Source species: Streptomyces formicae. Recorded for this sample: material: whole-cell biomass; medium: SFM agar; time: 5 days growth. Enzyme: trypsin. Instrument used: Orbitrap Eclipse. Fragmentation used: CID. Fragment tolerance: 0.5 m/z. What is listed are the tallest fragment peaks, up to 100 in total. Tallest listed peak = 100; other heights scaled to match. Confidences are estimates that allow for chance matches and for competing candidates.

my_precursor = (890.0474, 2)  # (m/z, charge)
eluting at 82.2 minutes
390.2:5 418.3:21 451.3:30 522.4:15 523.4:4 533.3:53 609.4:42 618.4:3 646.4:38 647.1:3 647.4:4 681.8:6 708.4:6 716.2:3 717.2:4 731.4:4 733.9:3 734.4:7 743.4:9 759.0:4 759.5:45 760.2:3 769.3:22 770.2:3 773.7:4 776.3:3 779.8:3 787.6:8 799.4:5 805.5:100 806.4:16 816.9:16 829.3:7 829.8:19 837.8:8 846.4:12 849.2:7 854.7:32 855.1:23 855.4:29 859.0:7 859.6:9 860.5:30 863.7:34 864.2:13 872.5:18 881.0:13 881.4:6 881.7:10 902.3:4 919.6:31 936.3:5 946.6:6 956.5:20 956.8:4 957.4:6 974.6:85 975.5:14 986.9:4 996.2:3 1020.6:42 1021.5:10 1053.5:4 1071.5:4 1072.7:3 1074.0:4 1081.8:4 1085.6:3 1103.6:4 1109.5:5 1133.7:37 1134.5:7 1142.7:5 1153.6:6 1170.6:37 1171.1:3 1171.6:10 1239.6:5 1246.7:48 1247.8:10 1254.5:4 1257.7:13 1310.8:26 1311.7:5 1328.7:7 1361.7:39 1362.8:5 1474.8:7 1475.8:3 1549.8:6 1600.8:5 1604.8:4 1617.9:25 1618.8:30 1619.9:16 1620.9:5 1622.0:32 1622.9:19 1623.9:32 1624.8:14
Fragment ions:
  451.3 y1 +K(+304.21)
  522.4 y2 +A
  609.4 y3 +S
  708.4 y4 +V
  805.5 y5 +P
  919.6 y6 +N
  1020.6 y7 +T
  1133.7 y8 +L
  1246.7 y9 +I
  1361.7 y10 +D
  418.3 b1 +(+304.21)-I
  533.3 b2 +D
  646.4 b3 +I
  759.5 b4 +L
  860.5 b5 +T
  974.6 b6 +N
  1071.5 b7 +P
  1170.6 b8 +V
  1257.7 b9 +S
  1328.7 b10 +A
  1053.5 b7-H2O
  1153.6 b8-NH3
  1239.6 b9-H2O
  1310.8 b10-H2O
  390.2 a1
  618.4 a3
  731.4 a4
  946.6 a6
  1142.7 a8
  881.0 precursor-H2O++
  523.4 y2 13C
  806.4 y5 13C
  975.5 b6 13C
  1021.5 y7 13C
  1072.7 b7 13C
  1134.5 y8 13C
  1247.8 y9 13C
  1362.8 y10 13C
Best candidate: (+304.21)-IDILTNPVSAK(+304.21) (secure, 99%)
Calculated mass: 1778.0799 Da
Error: +0.2 ppm
Bond coverage: 10 of 10
Neutral mass: 1778.080 Da